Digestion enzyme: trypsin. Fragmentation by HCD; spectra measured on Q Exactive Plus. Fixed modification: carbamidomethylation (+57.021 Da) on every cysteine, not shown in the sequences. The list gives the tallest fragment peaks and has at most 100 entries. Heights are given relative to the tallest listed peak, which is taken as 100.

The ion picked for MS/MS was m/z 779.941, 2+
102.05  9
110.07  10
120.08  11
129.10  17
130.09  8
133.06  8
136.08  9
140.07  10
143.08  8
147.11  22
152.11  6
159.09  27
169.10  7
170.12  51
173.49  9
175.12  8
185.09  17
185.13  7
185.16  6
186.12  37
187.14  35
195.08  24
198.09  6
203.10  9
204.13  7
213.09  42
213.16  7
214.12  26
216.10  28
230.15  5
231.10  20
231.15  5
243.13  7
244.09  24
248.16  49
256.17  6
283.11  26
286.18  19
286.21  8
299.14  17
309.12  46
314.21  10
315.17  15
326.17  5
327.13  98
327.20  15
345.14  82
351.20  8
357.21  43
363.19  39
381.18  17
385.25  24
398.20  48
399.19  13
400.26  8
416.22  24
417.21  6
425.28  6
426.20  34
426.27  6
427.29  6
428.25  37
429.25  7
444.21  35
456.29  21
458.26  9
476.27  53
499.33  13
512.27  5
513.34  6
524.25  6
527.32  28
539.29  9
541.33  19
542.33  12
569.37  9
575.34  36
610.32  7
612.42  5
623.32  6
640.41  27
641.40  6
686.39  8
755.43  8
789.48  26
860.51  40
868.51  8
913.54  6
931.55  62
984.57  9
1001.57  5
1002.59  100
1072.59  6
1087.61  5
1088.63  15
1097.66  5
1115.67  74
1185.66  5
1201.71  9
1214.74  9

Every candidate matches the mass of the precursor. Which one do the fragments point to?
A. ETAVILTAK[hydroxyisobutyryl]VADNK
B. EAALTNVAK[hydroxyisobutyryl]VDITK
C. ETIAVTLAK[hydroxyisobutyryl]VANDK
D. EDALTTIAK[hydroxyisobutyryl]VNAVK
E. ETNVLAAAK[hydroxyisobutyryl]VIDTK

The answer is ETNVLAAAK[hydroxyisobutyryl]VIDTK, option E.

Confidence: good
Assignments: y1 +K 147.11, y2 +T 248.16, y3 +D 363.19, y4 +I 476.27, y5 +V 575.34, y6 +K[hydroxyisobutyryl] 789.48, y7 +A 860.51, y8 +A 931.55, y9 +A 1002.59, y10 +L 1115.67, y11 +V 1214.74, b2 +ET 231.10, b3 +N 345.14, b4 +V 444.21, y1-H2O 129.10, y1-NH3 130.09, y2-H2O 230.15, y4-H2O 458.26, y8-H2O 913.54, y9-H2O 984.57, y10-H2O 1097.66, b2-H2O 213.09, b3-H2O 327.13, b4-H2O 426.20, b5-H2O 539.29, b6-H2O 610.32, a1 102.05, a2 203.10, a4 416.22, AA internal 143.08, LA internal 185.13, VL-CO internal 185.16, NV-CO internal 186.12, TN-H2O internal 198.09, VL internal 213.16, NV internal 214.12, TN internal 216.10, LAA internal 256.17, AK[hydroxyisobutyryl] internal 286.18, K[hydroxyisobutyryl]V-CO internal 286.21, K[hydroxyisobutyryl]V internal 314.21, TNV internal 315.17, AAK[hydroxyisobutyryl] internal 357.21, AK[hydroxyisobutyryl]V internal 385.25, K[hydroxyisobutyryl]VI internal 427.29, TNVL internal 428.25, AAK[hydroxyisobutyryl]V internal 456.29